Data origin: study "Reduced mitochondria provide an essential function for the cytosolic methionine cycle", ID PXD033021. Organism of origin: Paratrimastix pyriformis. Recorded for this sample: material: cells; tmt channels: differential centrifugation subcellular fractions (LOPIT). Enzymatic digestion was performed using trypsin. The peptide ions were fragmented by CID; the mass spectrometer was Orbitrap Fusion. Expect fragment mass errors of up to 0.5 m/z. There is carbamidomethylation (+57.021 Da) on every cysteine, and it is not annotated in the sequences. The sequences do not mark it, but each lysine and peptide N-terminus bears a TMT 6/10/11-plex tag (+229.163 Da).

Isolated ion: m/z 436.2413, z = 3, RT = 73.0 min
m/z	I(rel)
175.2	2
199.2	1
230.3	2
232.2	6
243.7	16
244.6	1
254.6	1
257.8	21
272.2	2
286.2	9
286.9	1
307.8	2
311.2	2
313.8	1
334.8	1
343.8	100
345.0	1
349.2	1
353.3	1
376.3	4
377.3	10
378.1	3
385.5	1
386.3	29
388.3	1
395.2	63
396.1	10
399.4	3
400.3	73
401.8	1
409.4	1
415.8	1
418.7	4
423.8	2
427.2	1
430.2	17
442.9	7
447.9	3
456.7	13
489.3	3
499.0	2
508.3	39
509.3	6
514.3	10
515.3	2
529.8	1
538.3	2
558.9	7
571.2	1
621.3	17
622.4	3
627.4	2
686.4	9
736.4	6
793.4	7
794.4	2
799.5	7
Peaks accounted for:
y2	232.2
y3	395.2
y4	508.3
y5	621.3
y6	736.4
y7	793.4
b1	377.3
b2	514.3
b2²⁺	257.8
b3²⁺	286.2
b4	686.4
b4²⁺	343.8
b5	799.5
b5²⁺	400.3
b6-H2O²⁺	447.9
b6²⁺ or y8-H2O²⁺	456.7
precursor-H2O³⁺	430.2
b1 iso1	378.1
y3 iso1	396.1
y4 iso1	509.3
b2 iso1	515.3
y5 iso1	622.4
y7 iso1	794.4
Top candidate: FHGDLIYGR
ID confidence: 99%
Lower-ranked matches: none found
Elemental formula: C58[13C]4H92N15[15N]O15 | Monoisotopic mass: 1305.7033 Da | Matched intensity: 80% | Bonds covered: 7 of 8 | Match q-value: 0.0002 | Protein match: Profilin (PAPYR_8254, A0ABQ8UGI4) | Taxon: Paratrimastix pyriformis | Observed mass: 1305.702 Da